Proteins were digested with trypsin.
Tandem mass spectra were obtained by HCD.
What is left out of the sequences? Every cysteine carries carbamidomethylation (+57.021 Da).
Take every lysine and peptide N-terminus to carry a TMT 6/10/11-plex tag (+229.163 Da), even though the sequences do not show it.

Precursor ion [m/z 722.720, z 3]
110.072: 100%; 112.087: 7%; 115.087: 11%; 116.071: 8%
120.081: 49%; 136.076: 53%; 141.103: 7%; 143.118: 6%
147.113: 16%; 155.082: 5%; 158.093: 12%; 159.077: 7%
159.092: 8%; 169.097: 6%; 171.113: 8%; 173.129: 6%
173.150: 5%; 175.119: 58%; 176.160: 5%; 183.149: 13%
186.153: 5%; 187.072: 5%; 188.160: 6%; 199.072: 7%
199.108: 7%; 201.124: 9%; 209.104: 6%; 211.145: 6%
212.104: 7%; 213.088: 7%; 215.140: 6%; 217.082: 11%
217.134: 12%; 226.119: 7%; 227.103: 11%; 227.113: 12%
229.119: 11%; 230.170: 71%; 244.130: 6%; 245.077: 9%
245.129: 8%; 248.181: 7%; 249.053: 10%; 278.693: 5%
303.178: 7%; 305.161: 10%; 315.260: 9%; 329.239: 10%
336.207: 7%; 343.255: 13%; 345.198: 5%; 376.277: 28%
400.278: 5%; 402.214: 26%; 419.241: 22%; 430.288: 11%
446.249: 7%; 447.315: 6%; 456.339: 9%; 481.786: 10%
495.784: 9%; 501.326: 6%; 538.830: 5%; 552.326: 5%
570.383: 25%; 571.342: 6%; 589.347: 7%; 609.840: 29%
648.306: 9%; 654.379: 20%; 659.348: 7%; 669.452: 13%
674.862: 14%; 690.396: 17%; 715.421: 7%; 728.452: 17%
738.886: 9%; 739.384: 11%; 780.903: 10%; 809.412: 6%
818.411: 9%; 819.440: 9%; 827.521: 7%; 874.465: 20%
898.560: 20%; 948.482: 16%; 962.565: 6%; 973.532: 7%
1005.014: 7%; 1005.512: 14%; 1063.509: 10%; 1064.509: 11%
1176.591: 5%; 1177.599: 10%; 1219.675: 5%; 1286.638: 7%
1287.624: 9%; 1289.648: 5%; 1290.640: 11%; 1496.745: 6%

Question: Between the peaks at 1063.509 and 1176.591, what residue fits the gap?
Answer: The gap equals 113.082 and corresponds to leucine or isoleucine (L/I), which has a residue mass of 113.084.

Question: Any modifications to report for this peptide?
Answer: None.

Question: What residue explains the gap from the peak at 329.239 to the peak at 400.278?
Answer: The residue matching the gap of 71.039 is alanine (A), residue mass 71.037.

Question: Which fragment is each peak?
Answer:
mz,ion
175.119,y1
419.241,y3
589.347,y5
690.396,y6
819.440,y7
948.482,y8
1063.509,y9
1176.591,y10
329.239,b1
400.278,b2
278.693,b3 2+
336.207,b4 2+
446.249,b6 2+
495.784,b7 2+
552.326,b8 2+
609.840,b9 2+
738.886,b11 2+
874.465,b14 2+
158.093,y1-NH3
305.161,y2-NH3
402.214,y3-NH3
654.379,b4-NH3
973.532,b7-NH3
112.087,immonium R-NH3
120.081,immonium F
136.076,immonium Y
230.170,cleaved tag
739.384,b11 2+ isotope
1064.509,y9 isotope

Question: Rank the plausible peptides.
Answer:
* VARDYGVLDEETGIPFR (prob. 99%)

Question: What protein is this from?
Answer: Peroxiredoxin 2 (Prx2, Q9V3P0), residues 107 to 123; number of other genes with the same peptide: 1.